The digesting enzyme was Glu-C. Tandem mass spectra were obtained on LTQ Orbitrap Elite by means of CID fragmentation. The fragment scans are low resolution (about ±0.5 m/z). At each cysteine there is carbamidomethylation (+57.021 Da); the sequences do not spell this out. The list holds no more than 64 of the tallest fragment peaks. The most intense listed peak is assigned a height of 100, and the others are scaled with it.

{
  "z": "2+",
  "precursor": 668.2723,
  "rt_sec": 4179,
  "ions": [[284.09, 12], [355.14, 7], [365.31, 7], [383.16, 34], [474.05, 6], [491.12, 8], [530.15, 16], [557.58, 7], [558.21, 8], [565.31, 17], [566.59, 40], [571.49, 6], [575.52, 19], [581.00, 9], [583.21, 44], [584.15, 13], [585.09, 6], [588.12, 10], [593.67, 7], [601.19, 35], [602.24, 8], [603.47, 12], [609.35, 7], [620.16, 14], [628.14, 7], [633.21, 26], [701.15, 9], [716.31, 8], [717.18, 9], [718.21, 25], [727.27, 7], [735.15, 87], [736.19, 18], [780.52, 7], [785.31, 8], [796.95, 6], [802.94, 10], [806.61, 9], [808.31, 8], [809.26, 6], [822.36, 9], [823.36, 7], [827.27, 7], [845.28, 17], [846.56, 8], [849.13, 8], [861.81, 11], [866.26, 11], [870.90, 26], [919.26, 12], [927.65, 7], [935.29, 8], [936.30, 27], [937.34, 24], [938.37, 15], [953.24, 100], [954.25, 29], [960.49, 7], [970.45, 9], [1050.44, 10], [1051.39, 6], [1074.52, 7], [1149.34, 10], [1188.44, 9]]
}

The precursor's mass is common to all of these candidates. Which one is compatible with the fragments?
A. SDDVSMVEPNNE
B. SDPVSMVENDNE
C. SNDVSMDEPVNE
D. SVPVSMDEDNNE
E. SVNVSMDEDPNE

Answer: D

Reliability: 99%
Matched peaks:
m/z 284.09: b3
m/z 355.14: a4
m/z 383.16: b4
m/z 474.05: y4-NH3
m/z 491.12: y4
m/z 583.21: b6-H2O
m/z 584.15: b6-H2O isotope
m/z 601.19: b6
m/z 602.24: b6 isotope
m/z 620.16: y5
m/z 716.31: b7
m/z 717.18: y6-H2O
m/z 735.15: y6
m/z 736.19: y6 isotope
m/z 827.27: b8-H2O
m/z 845.28: b8
m/z 866.26: y7
m/z 953.24: y8
m/z 954.25: y8 isotope
m/z 960.49: b9
m/z 1074.52: b10
m/z 1149.34: y10
m/z 1188.44: b11